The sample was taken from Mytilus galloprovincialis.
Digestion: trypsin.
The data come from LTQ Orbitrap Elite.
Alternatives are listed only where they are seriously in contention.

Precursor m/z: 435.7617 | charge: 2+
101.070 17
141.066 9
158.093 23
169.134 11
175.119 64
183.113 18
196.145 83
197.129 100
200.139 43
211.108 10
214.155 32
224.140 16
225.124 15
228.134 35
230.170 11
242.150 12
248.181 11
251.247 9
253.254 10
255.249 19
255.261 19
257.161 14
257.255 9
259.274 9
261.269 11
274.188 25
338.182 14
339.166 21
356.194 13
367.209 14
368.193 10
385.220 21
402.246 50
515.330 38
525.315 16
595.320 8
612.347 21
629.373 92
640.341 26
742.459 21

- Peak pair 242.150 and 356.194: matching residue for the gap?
  Spacing 114.044 -> asparagine (N), residue mass 114.043.

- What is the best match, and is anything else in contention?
  QLNIQVR (confidence 99%)

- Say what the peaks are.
  629.373	y5
175.119	y1
402.246	y3
200.139	internal LN-CO
515.330	y4
228.134	internal LN
214.155	a2
274.188	y2
158.093	y1-NH3
742.459	y6
612.347	y5-NH3
339.166	b3-NH3
385.220	y3-NH3
101.070	a1
224.140	b2-H2O
225.124	b2-NH3
338.182	b3-H2O
257.161	y2-NH3
356.194	b3
242.150	b2

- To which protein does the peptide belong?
  VWFD domain-containing protein (MGAL_10B092382A, A0A8B6HNF8), residues 2154 to 2160 (not unique: other genes encoding it, 2).

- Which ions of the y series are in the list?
  y1, y2, y3, y4, y5 and y6.

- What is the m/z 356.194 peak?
  m/z 356.194: b3, the first 3 residues (QLN), charge 1+.